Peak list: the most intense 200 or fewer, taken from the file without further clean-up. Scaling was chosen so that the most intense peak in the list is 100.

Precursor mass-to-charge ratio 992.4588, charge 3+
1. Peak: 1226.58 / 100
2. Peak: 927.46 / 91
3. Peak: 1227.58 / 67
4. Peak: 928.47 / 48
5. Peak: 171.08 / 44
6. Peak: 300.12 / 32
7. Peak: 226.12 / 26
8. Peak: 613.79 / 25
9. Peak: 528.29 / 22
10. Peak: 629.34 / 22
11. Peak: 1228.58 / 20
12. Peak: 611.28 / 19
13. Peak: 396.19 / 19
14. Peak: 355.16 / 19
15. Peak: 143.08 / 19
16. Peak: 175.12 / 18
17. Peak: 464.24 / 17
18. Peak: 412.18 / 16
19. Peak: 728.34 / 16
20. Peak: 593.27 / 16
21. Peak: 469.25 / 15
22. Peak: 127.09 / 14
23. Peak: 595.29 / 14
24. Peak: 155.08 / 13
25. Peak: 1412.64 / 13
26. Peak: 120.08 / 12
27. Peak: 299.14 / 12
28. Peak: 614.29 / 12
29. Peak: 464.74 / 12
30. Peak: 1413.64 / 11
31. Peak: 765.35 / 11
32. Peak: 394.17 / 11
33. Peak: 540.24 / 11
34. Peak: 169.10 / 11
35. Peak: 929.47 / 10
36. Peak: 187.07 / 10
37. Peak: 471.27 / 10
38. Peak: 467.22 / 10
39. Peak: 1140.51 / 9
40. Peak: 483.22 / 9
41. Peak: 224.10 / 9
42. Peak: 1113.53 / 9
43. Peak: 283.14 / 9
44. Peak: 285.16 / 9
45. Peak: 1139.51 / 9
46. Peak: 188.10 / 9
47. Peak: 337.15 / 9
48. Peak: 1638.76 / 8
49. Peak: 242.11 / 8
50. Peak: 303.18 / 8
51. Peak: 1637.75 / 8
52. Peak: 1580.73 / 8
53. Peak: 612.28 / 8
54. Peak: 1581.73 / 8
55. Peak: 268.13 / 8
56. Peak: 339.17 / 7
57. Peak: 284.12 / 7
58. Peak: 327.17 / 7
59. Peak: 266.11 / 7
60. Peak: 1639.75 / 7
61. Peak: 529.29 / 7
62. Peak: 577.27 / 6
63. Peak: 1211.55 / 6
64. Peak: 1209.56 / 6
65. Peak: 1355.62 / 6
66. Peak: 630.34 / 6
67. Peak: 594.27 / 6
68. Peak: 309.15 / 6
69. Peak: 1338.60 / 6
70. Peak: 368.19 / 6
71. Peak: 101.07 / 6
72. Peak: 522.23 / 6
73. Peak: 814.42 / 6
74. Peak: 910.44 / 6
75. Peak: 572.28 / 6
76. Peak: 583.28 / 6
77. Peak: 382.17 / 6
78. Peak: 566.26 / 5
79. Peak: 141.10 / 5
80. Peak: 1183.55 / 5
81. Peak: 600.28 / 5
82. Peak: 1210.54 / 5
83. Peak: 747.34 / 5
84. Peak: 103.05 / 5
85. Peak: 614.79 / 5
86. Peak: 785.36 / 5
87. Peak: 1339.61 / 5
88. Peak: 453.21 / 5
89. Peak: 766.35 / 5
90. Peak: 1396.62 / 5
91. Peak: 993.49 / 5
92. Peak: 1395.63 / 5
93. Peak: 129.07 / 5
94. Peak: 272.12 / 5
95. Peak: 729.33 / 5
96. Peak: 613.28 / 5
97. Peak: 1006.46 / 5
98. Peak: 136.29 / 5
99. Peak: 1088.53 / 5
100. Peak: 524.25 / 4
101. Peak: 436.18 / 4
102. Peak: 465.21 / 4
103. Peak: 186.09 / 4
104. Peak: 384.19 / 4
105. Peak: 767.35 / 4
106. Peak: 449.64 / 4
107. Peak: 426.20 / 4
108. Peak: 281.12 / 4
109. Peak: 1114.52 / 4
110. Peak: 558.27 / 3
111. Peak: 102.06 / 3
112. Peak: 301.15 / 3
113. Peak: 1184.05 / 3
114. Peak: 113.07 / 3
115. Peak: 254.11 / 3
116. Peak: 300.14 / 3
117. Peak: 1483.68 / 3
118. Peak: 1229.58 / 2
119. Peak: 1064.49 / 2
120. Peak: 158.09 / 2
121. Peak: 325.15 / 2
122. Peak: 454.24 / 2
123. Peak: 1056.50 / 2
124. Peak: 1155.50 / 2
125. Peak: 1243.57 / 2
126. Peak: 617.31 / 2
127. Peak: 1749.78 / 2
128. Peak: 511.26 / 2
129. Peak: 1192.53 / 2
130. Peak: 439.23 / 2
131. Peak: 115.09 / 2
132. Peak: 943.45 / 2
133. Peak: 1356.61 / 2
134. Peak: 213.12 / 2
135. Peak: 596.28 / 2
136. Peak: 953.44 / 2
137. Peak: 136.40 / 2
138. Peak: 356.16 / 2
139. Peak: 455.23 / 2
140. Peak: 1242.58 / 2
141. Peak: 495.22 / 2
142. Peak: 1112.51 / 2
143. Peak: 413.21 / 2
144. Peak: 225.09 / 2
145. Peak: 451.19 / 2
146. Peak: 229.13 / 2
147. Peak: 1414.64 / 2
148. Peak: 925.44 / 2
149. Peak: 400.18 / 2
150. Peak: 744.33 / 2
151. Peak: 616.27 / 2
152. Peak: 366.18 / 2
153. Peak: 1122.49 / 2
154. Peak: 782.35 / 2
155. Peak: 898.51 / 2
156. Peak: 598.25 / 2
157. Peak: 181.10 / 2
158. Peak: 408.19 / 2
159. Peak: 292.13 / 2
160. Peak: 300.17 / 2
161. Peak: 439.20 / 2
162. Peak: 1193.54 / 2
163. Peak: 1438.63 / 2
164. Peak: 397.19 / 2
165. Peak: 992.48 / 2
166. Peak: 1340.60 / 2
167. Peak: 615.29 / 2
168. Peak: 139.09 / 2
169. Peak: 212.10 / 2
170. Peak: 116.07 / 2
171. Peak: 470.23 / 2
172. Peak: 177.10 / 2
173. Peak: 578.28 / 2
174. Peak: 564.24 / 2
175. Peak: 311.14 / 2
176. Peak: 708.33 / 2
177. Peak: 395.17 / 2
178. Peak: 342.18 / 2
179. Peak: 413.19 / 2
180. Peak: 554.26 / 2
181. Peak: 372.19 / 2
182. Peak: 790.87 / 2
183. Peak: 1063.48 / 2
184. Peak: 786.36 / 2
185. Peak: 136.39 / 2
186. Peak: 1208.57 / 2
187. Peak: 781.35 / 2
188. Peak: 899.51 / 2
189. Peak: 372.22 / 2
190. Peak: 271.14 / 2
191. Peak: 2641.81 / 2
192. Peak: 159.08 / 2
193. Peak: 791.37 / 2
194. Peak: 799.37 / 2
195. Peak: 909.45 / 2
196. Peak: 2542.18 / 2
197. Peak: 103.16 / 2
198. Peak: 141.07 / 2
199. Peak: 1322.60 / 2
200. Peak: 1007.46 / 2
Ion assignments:
175.12: y1 +R
303.18: y3 +GA
471.27: y5 +PA
528.29: y6 +G
629.34: y7 +T
814.42: y9 +GQ
927.46: y10 +P(+15.99)
464.24: y10++
1056.50: y11 +E
1113.53: y12 +G
1226.58: y13 +P(+15.99)
613.79: y13++
1355.62: y14 +E
1412.64: y15 +G
1483.68: y16 +A
1580.73: y17 +P
790.87: y17++
1637.75: y18 +G
171.08: b2 +GP(+15.99)
284.12: b3 +P(+15.99)
412.18: b5 +GA
483.22: b6 +A
540.24: b7 +G
611.28: b8 +A
708.33: b9 +P
765.35: b10 +G
1006.46: b12 +P(+15.99)Q
1063.48: b13 +G
1210.54: b14 +F
1338.60: b15 +Q
1395.63: b16 +G
1749.78: b20
158.09: y1-NH3
229.13: y2-NH3
454.24: y5-NH3
511.26: y6-NH3
909.45: y10-H2O
910.44: y10-NH3
455.23: y10-H2O++
1208.57: y13-H2O
1209.56: y13-NH3
782.35: y17-NH3++
266.11: b3-H2O
394.17: b5-H2O
465.21: b6-H2O
522.23: b7-H2O
593.27: b8-H2O
747.34: b10-H2O
1192.53: b14-H2O
143.08: a2
384.19: a5
583.28: a8
127.09: int(PG-CO)
129.07: int(GA)
141.07: int(TG-H2O)
141.10: int(AP-CO)
155.08: int(PG)
159.08: int(TG)
169.10: int(AP)
186.09: int(QG)
187.07: int(GE)
226.12: int(GAP)
242.11: int(P(+15.99)Q)
268.13: int(PGP(+15.99))
271.14: int(AAGA)
283.14: int(QGP)
299.14: int(GP(+15.99)Q)
300.12: int(GEP(+15.99))
327.17: int(TGPA)
339.17: int(APGP(+15.99))
355.16: int(P(+15.99)P(+15.99)GA)
396.19: int(PGP(+15.99)Q)
400.18: int(P(+15.99)GQT)
426.20: int(P(+15.99)P(+15.99)GAA)
453.21: int(PGP(+15.99)QG)
554.26: int(P(+15.99)GQTGP)
598.25: int(P(+15.99)GEP(+15.99)GQ)
600.28: int(PGP(+15.99)QGF)
101.07: imm. Q
102.06: imm. E
120.08: imm. F
300.14: int(GP(+15.99)Q) 13C
356.16: int(P(+15.99)P(+15.99)GA) 13C
395.17: b5-H2O 13C
397.19: int(PGP(+15.99)Q) 13C
413.19: b5 13C
464.74: y10++ 13C
529.29: y6 13C
594.27: b8-H2O 13C
612.28: b8 13C
614.29: y13++ 13C
614.79: y13++ 13C2
615.29: y13++ 13C3
630.34: y7 13C
766.35: b10 13C
767.35: b10 13C2
791.37: y17++ 13C
928.47: y10 13C
929.47: y10 13C2
1007.46: b12 13C
1211.55: b14 13C
1227.58: y13 13C
1228.58: y13 13C2
1229.58: y13 13C3
1339.61: b15 13C
1340.60: b15 13C2
1356.61: y14 13C
1396.62: b16 13C
1413.64: y15 13C
1414.64: y15 13C2
1581.73: y17 13C
1638.76: y18 13C
Hits:
1. GP(+15.99)P(+15.99)GAAGAPGP(+15.99)QGFQGPAGEP(+15.99)GEP(+15.99)GQTGPAGAR [moderate, 65%]
2. GP(+15.99)P(+15.99)GAAGAP(+15.99)GPQGFQGPAGEP(+15.99)GEP(+15.99)GQTGPAGAR [very weak, 10%]
3. something unlisted [very weak, 25%]
Observed mass: 2974.355 Da

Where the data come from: Biological source: Homo sapiens. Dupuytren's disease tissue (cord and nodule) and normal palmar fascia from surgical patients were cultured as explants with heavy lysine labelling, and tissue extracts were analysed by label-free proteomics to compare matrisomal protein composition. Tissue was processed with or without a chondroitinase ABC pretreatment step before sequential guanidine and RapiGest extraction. Experimental condition: material: normal palmar fascia explant tissue; clinical group: normal (carpal tunnel surgery control). The digesting enzyme was trypsin. What were the spectra measured on? Q Exactive.